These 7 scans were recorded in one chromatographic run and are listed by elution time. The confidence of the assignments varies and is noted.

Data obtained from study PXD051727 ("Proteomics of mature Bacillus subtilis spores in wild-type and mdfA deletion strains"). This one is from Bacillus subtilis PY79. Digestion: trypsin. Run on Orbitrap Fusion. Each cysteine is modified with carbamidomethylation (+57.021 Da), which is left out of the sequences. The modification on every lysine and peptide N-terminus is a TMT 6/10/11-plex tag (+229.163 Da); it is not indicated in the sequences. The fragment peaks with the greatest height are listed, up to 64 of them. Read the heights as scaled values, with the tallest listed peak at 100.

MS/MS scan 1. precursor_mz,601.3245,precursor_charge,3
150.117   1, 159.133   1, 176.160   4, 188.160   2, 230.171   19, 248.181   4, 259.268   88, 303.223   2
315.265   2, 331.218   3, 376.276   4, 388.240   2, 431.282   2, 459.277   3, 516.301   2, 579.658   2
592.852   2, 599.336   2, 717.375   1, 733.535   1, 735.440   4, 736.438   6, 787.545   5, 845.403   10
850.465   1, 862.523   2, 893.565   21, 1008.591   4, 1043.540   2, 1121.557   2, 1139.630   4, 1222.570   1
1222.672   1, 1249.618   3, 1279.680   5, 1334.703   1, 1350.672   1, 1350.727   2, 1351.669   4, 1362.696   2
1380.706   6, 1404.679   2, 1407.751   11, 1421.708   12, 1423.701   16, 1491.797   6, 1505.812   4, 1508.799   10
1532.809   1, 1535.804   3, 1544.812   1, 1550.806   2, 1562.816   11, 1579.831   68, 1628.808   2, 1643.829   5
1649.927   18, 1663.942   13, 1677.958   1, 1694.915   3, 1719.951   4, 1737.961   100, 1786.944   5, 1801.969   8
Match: TGAGM[Oxidation]MDCKK, 0.80 / TGAGMM[Oxidation]DCKK, 0.05
Same sequence; the site is what is uncertain.
Peak labels for the leading candidate: 230.171 is tag ion; 303.223 is a1; 331.218 is b1; 376.276 is y1; 388.240 is b2; 431.282 is a3; 459.277 is b3; 516.301 is b4; 599.336 is b5-CH4SO; 733.535 is y2; 845.403 is b7-CH4SO; 893.565 is y3; 1008.591 is y4; 1139.630 is y5; 1222.672 is y6-CH4SO; 1350.727 is y8-CH4SO; 1362.696 is b9-CH4SO; 1407.751 is y9-CH4SO; 1801.969 is prec

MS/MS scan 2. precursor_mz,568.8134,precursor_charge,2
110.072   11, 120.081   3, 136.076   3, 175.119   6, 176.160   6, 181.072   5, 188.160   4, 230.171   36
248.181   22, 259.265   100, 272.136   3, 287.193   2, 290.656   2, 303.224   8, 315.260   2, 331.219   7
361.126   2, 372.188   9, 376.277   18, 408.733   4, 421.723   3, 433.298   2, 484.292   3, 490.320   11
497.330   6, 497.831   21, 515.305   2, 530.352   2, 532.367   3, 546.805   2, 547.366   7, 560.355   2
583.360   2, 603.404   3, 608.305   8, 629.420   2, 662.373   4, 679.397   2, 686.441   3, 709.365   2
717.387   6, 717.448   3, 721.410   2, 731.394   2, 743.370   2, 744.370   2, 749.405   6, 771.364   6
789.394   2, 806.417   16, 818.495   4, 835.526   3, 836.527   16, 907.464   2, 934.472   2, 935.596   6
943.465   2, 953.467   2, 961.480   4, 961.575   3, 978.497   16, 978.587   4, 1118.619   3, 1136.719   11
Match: TPSFSVNR, 0.90
Modified residues: only the fixed ones; Elemental formula: C47[13C]4H82N13[15N]O15; Precursor error: -5.8 ppm; Order not fixed by the main ion series: V6-N7
Peak labels: 120.081 is F immonium; 175.119 is y1; 230.171 is tag ion; 272.136 is y2-NH3; 303.224 is a1; 331.219 is b1; 515.305 is b3; 662.373 is b4; 709.365 is y6; 721.410 is a5; 731.394 is b5-H2O; 749.405 is b5; 789.394 is y7-NH3; 806.417 is y7

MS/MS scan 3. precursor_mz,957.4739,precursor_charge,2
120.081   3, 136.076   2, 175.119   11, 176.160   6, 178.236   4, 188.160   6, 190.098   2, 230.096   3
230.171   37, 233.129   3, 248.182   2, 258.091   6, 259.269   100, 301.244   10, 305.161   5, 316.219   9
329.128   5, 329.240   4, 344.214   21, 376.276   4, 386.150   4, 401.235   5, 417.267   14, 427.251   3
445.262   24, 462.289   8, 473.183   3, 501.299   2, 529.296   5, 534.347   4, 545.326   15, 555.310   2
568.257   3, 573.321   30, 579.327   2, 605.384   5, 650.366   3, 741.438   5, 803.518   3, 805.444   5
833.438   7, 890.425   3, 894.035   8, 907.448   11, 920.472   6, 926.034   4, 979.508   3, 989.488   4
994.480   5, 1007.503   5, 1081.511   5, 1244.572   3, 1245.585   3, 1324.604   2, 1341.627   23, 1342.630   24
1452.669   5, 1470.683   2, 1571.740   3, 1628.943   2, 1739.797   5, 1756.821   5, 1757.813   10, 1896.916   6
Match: NTQPYSSPCAGSIFR, 0.99
Modified residues: only the fixed ones; Elemental formula: C80[13C]4H129N22[15N]O26S; Precursor error: +1.5 ppm; Order not fixed by the main ion series: P8-C9, G11-F14
Peak labels: 120.081 is F immonium; 136.076 is Y immonium; 175.119 is y1; 230.096 is internal PC-CO; 230.171 is tag ion; 258.091 is internal PC; 305.161 is y2-NH3; 316.219 is a1; 329.128 is internal PCA; 344.214 is b1; 386.150 is internal PCAG; 417.267 is a2; 427.251 is b2-H2O; 445.262 is b2; 473.183 is internal PCAGS; 545.326 is a3; 555.310 is b3-H2O; 573.321 is b3; 579.327 is y5; 650.366 is y6; 805.444 is a5; 833.438 is b5; 890.425 is y8-NH3; 907.448 is y8; 920.472 is b6; 979.508 is a7; 989.488 is b7-H2O; 994.480 is y9; 1007.503 is b7; 1081.511 is y10; 1244.572 is y11; 1245.585 is y11+i; 1324.604 is y12-NH3; 1341.627 is y12; 1342.630 is y12+i; 1452.669 is y13-NH3

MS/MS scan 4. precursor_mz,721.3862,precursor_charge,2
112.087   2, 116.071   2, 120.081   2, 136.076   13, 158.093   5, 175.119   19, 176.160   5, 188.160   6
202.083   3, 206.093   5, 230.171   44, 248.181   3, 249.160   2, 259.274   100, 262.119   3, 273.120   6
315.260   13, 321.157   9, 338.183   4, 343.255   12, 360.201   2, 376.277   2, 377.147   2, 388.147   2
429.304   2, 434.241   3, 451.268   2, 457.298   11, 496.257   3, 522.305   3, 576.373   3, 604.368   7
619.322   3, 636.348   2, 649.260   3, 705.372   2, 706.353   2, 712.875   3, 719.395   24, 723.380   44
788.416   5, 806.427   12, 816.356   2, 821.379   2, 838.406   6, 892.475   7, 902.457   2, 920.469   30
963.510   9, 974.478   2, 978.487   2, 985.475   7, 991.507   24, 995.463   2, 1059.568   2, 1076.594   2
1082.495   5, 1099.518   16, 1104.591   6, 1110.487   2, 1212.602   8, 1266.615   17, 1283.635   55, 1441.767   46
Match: LNFDSNALYR, 0.99
Modified residues: only the fixed ones; Elemental formula: C62[13C]4H101N16[15N]O19; Precursor error: +1.0 ppm; Order not fixed by the main ion series: none
Peak labels: 112.087 is R-NH3 immonium; 120.081 is F immonium; 136.076 is Y immonium; 158.093 is y1-NH3; 175.119 is y1; 202.083 is internal SN; 230.171 is tag ion; 262.119 is internal NF; 273.120 is internal SNA; 315.260 is a1; 321.157 is y2-NH3; 338.183 is y2; 343.255 is b1; 377.147 is internal NFD; 388.147 is internal DSNA; 429.304 is a2; 434.241 is y3-NH3; 451.268 is y3; 457.298 is b2; 522.305 is y4; 576.373 is a3; 604.368 is b3; 619.322 is y5-NH3; 636.348 is y5; 705.372 is y6-H2O; 706.353 is y6-NH3; 712.875 is prec-NH3(2+); 719.395 is b4; 723.380 is y6; 788.416 is b5-H2O; 806.427 is b5; 821.379 is y7-NH3; 838.406 is y7; 892.475 is a6; 902.457 is b6-H2O; 920.469 is b6; 963.510 is a7; 974.478 is b7-NH3; 985.475 is y8; 991.507 is b7; 1076.594 is a8; 1082.495 is y9-NH3; 1099.518 is y9; 1104.591 is b8; 1441.767 is prec

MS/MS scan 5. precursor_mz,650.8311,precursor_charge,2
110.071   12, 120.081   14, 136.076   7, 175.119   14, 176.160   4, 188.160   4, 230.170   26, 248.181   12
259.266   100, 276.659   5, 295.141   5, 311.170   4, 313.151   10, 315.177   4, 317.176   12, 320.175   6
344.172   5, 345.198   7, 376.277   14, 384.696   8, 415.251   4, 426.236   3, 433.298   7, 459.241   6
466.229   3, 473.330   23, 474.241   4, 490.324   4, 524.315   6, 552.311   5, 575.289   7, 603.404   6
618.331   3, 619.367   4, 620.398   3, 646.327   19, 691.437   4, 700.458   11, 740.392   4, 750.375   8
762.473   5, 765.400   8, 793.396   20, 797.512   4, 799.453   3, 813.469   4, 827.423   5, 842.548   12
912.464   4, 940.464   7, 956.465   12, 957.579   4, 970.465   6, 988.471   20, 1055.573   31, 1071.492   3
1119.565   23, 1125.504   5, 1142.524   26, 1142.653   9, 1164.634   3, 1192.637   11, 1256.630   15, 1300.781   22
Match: DETAFFWR, 0.99
Modified residues: only the fixed ones; Elemental formula: C59[13C]4H86N13[15N]O16; Precursor error: +2.0 ppm; Order not fixed by the main ion series: none
Peak labels: 120.081 is F immonium; 175.119 is y1; 230.170 is tag ion; 344.172 is y2-NH3; 345.198 is b1; 474.241 is b2; 575.289 is b3; 618.331 is a4; 646.327 is b4; 765.400 is a5; 793.396 is b5; 827.423 is y6; 912.464 is a6; 940.464 is b6; 956.465 is y7

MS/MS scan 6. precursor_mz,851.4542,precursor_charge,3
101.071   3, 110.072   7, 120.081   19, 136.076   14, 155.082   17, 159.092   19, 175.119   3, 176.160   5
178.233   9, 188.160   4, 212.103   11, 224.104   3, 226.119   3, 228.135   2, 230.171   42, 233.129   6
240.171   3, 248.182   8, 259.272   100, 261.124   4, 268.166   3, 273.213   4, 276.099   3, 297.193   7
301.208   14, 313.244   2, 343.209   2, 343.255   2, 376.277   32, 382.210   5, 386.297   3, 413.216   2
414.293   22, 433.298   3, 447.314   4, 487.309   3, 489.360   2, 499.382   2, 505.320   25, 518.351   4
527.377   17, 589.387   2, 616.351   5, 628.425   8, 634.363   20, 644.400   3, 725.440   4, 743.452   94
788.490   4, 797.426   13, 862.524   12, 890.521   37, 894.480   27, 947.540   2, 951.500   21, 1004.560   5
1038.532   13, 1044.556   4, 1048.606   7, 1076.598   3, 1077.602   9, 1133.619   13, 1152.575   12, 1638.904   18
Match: ALLTDFWGPGLNSGPYEEK, 0.99
Modified residues: only the fixed ones; Elemental formula: C113[13C]8H180N24[15N]2O34; Precursor error: +1.7 ppm; Order not fixed by the main ion series: P9-L11
Peak labels: 120.081 is F immonium; 136.076 is Y immonium; 155.082 is internal GP; 159.092 is W immonium; 212.103 is internal GPG; 228.135 is internal LN; 230.171 is tag ion; 233.129 is internal PY-CO; 261.124 is internal PY; 268.166 is internal PGL; 273.213 is a1; 301.208 is b1; 376.277 is y1; 382.210 is internal PGLN; 386.297 is a2; 414.293 is b2; 487.309 is y2-H2O; 499.382 is a3; 505.320 is y2; 527.377 is b3; 616.351 is y3-H2O; 628.425 is b4; 634.363 is y3; 725.440 is b5-H2O; 743.452 is b5; 797.426 is y4; 862.524 is a6; 890.521 is b6; 894.480 is y5; 951.500 is y6; 1038.532 is y7; 1048.606 is a7; 1076.598 is b7; 1133.619 is b8; 1152.575 is y8

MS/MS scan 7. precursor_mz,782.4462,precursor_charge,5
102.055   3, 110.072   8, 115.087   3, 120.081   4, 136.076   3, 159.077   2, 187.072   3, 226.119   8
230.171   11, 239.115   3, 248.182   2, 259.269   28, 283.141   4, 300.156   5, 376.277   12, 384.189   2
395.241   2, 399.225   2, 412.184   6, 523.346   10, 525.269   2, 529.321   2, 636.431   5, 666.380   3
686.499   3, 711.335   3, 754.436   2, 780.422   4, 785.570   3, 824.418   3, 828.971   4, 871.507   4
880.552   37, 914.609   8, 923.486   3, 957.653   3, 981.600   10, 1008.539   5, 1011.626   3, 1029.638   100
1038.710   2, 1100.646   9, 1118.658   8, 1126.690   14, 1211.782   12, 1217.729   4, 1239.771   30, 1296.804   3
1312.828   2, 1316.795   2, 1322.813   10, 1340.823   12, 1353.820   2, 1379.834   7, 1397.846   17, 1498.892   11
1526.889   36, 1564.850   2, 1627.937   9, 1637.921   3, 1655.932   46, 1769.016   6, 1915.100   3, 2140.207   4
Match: VKVEDPLTGEELPQGEIGEIVVHTPFLFK, 0.99
Modified residues: only the fixed ones; Elemental formula: C173[13C]12H294N37[15N]3O51; Precursor error: -0.2 ppm; Order not fixed by the main ion series: V1-K2, P13-Q14, G15-I20, P25-F26
Peak labels: 102.055 is E immonium; 110.072 is H immonium; 120.081 is F immonium; 159.077 is internal TG; 187.072 is internal GE; 226.119 is internal PQ; 230.171 is tag ion; 239.115 is internal HT; 283.141 is internal PQG; 300.156 is internal GEI; 376.277 is y1; 399.225 is internal GEIV; 412.184 is internal PQGE; 523.346 is y2; 525.269 is internal PQGEI; 636.431 is y3; 686.499 is b2; 785.570 is b3; 880.552 is y5; 914.609 is b4; 981.600 is y6; 1011.626 is b5-H2O; 1029.638 is b5; 1100.646 is y7-H2O; 1118.658 is y7; 1126.690 is b6; 1211.782 is a7; 1217.729 is y8; 1239.771 is b7; 1312.828 is a8; 1316.795 is y9; 1322.813 is b8-H2O; 1340.823 is b8; 1379.834 is b9-H2O; 1397.846 is b9; 1498.892 is a10; 1526.889 is b10; 1627.937 is a11; 1637.921 is b11-H2O; 1655.932 is b11; 1769.016 is b12; 1915.100 is y15; 2140.207 is y17